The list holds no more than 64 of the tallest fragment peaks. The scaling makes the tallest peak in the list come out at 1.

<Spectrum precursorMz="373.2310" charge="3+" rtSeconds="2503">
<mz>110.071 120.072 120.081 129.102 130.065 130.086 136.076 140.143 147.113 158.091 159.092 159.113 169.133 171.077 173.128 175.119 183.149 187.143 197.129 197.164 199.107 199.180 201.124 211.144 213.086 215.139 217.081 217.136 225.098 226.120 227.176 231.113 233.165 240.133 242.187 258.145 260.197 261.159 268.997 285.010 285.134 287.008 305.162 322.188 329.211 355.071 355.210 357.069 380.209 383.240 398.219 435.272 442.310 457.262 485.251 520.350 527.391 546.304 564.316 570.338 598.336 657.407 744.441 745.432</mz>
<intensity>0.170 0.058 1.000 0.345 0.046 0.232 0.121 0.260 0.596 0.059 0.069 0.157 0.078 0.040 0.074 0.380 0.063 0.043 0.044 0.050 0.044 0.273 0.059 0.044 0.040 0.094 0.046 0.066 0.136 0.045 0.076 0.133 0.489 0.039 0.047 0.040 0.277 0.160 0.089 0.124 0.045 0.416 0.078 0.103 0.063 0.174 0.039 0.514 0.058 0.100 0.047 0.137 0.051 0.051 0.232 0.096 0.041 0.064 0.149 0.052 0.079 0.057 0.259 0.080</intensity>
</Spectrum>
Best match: LFISHFLLK
Conf.: 0.99
PTMs: none
Monoisotopic mass: 1116.6696 Da
Error: +1.4 ppm
Bond coverage: 7 of 8
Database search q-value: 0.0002
Protein's organism: Homo sapiens
Residues the ladder does not order: L1-F2
Fragment matches: 147.113 y1+; 260.197 y2+; 187.143 y3++; 520.350 y4+; 657.407 y5+; 329.211 y5++; 744.441 y6+; 261.159 b2+; 598.336 b5+; 129.102 y1-H2O+; 130.086 y1-NH3+; 242.187 y2-H2O+; 233.165 a2+; 570.338 a5+; 398.219 int. HFL; 485.251 int. FISH; 110.071 Imm-H; 120.081 Imm-F

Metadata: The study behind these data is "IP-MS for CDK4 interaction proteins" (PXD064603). The sample material stems from Homo sapiens. Flag immunoprecipitation-mass spectrometry was used to find proteins that interact with CDK4, seeking deubiquitinases that control CDK4 stability. HEK-293T cells were transfected with Flag-tagged CDK4 or an empty Flag vector and the anti-Flag pull-downs were compared. The sample: strain: HEK-293T; material: cells; genotype: Flag-CDK4 overexpression; treatment: anti-Flag immunoprecipitation; time: 48 h after transfection; extract: Flag M2-agarose pull-down, SDS-PAGE. The proteins had been digested by trypsin. The peptide ions were fragmented by HCD; the mass spectrometer was Orbitrap Fusion Lumos.